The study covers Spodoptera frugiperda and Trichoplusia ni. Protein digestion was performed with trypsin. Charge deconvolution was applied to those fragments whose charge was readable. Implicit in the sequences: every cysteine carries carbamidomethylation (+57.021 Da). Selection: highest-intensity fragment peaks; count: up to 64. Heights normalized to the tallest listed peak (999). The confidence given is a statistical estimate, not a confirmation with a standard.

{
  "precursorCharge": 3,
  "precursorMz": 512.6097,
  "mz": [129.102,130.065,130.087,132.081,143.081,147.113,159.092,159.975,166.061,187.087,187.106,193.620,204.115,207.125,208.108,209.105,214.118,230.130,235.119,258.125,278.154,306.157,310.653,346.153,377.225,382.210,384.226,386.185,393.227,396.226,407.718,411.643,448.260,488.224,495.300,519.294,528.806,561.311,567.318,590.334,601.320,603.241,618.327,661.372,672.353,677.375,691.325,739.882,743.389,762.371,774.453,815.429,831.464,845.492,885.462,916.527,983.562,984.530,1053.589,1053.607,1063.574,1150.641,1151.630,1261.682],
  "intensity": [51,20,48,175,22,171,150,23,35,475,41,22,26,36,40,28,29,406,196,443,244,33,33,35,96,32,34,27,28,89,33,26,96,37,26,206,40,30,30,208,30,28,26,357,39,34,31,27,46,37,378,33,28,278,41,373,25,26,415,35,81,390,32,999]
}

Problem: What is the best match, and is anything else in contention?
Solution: AWQPHAALAAAAVMK
Probability: 99%

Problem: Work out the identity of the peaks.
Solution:
129.102,y1-H2O
130.087,y1-NH3
143.081,int AA
147.113,y1
159.092,Imm-W
207.125,int PH-CO
209.105,int HA
214.118,int AAA
230.130,a2
235.119,int PH
258.125,b2
278.154,y2
306.157,int PHA
310.653,b5^2
377.225,y3
386.185,b3
393.227,int HAAL
448.260,y4
519.294,y5
561.311,int PHAALA
567.318,y12-NH3^2
590.334,y6
661.372,y7
691.325,b6
762.371,b7
774.453,y8
845.492,y9
916.527,y10
1053.589,y11
1150.641,y12
1261.682,y13-NH3

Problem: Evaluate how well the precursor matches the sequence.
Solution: The calculated value is m/z 512.6099, and the resulting error is -0.4 ppm.

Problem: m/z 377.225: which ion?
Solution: That's y3 at m/z 377.225, in other words the last 3 residues (VMK), charge 1+.

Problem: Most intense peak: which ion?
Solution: Identity of m/z 1261.682: y13-NH3 - the last 13 residues (QPHAALAAAAVMK), charge 1+ after loss of ammonia.